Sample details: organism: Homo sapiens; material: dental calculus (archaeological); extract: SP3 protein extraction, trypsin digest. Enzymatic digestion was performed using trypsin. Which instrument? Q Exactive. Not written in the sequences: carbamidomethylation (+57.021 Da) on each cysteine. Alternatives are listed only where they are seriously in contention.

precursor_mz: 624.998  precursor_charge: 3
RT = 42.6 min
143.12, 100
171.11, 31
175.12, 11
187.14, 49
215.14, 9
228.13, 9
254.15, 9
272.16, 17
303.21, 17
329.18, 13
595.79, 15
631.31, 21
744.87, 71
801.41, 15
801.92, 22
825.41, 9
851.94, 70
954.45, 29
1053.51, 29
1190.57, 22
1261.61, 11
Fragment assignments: 175.12 y1 +R, 303.21 y2 +K, 825.41 y6, 954.45 y7 +E, 1053.51 y8 +V, 1190.57 y9 +H, 595.79 y9++, 1261.61 y10 +A, 631.31 y10++, 744.87 y12++ +NI, 801.41 y13++ +I, 851.94 y14++ +T, 171.11 b2 +GI, 272.16 b3 +T, 254.15 b3-H2O, 143.12 a2, 187.14 int. IT-CO, 215.14 int. IT, 228.13 int. IN, 329.18 int. TIN, 801.92 y13++ iso1
Peptide: GITINIAHVEYQ(deam)TEKR
ID confidence: high
Formula: C82H133N23O27; Calculated mass: 1871.9741 Da; Cleavages seen: 10 of 15; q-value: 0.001; Observed mass: 1871.972 Da; Order not shown by the fragments: G1-I2, N5-I6, Y11-E14